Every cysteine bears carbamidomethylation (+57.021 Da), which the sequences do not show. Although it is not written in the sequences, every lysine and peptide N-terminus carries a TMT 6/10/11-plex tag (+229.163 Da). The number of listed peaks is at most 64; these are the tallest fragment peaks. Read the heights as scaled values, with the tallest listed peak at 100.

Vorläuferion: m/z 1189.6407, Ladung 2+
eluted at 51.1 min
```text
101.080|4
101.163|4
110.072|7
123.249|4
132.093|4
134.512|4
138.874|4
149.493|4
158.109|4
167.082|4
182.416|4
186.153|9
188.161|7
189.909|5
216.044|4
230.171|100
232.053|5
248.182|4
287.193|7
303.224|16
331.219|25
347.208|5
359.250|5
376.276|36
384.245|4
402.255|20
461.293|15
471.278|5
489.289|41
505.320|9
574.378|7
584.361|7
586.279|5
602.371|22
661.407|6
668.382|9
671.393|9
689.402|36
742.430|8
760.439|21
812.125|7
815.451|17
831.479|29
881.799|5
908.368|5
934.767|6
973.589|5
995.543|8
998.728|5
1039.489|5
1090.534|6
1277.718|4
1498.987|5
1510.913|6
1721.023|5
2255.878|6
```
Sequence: TASLSAAYVQGGVEFYEK
Est. probability: 0.99
Calculated monoisotopic mass: 2377.2571 Da
Explained intensity: 72%
Bonds covered: 11 of 17
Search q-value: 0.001
Taxon: Mus musculus
Measured neutral mass: 2377.267 Da
Peak labels: 230.171 intact tag; 303.224 a_1; 331.219 b_1; 359.250 y_1-NH3; 376.276 y_1; 384.245 b_2-H2O; 402.255 b_2; 461.293 a_3; 471.278 b_3-H2O; 489.289 b_3; 505.320 y_2; 574.378 a_4; 584.361 b_4-H2O; 602.371 b_4; 661.407 a_5; 668.382 y_3; 671.393 b_5-H2O; 689.402 b_5; 742.430 b_6-H2O; 760.439 b_6; 815.451 y_4; 831.479 b_7

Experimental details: The material is from Mus musculus. Recorded for this sample: strain: C57BL/6 background; material: tibialis anterior muscle; health: mixed: healthy and Duchenne muscular dystrophy models; time: 80 weeks of age; multiplexed genotypes: wild type, mdx, mdx52 (3 mice each); fraction: IEF fraction 62. Protease: trypsin. Fragmentation by HCD; spectra measured on Q Exactive.